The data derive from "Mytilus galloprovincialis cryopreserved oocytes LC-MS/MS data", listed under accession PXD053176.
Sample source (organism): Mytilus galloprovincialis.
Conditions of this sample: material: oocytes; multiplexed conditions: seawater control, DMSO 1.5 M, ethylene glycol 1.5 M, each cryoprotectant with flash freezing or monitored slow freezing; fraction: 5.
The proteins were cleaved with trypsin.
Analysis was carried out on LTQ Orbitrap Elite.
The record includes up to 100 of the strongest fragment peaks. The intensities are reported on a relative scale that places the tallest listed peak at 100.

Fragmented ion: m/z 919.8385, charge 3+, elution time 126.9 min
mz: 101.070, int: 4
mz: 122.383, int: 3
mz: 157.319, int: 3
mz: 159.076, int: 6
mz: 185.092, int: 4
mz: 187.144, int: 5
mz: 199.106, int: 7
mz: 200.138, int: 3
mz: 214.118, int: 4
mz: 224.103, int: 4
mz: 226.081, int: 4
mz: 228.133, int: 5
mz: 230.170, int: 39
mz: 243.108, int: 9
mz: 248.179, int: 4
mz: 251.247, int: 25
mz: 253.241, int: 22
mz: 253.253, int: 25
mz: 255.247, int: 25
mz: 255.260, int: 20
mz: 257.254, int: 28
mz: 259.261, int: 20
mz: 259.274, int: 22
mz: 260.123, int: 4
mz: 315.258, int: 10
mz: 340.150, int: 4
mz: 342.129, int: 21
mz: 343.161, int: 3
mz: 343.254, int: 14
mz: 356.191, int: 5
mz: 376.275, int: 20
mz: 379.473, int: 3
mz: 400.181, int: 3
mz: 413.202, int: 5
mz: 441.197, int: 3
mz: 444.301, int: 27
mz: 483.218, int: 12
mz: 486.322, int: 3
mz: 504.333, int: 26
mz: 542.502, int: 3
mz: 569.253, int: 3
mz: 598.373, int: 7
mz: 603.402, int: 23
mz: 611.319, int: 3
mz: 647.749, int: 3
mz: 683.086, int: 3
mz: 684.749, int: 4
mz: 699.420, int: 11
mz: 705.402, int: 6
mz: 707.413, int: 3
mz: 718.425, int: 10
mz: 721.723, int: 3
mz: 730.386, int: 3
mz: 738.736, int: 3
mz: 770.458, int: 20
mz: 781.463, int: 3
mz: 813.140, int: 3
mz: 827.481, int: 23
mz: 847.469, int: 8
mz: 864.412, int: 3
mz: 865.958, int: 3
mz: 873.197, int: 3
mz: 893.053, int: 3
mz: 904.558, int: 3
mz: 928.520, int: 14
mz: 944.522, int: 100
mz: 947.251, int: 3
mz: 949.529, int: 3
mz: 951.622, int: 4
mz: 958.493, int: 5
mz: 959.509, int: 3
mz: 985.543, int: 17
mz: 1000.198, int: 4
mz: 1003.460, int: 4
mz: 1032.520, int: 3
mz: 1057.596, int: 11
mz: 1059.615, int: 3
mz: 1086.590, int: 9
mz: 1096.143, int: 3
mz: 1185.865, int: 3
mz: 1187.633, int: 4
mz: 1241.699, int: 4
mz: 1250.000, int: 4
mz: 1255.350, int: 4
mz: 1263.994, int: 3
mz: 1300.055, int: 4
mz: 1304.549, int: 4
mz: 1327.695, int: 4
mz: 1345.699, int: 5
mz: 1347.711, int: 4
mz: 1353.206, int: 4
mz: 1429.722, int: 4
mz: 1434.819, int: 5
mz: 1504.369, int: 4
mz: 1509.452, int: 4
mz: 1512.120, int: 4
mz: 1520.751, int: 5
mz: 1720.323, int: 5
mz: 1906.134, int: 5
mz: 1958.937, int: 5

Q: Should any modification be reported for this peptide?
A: Yes, it is modified: a TMT 6/10/11-plex tag on the N-terminus and a TMT 6/10/11-plex tag on K23.

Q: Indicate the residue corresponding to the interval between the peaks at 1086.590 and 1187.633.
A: The gap amounts to 101.043; the matching residue is threonine (T) at residue mass 101.048.

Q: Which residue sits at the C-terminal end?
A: That is lysine (K).

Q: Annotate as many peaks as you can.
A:
ion	m/z
y6	944.52
intact tag	230.17
b2	444.30
y2	504.33
b7	827.48
y3	603.40
PED internal	342.13
y1	376.28
b6	770.46
b9	985.54
b1	343.25
b8	928.52
b5	699.42
y7	1057.60
a1	315.26
y4	718.43
b10	1086.59
NQ internal	243.11
y5	847.47
b4	598.37
TP internal	199.11
GT internal	159.08
b13	1345.70
LNQ internal	356.19
LN internal	228.13
b11	1187.63
TGT internal	260.12
b13-H2O	1327.70
immonium Q	101.07
y2-H2O	486.32
PEDVQ internal	569.25
DVQ internal	343.16
LN-CO internal	200.14
PEDV internal	441.20

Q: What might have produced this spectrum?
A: {"[TMT6plex]-LTPGTAGTGTTGTLNQIPEDVQK[TMT6plex]": "secure"}

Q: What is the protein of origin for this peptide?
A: EF-hand domain-containing protein (MGAL_10B079680, A0A8B6CJY1), residues 227 to 249.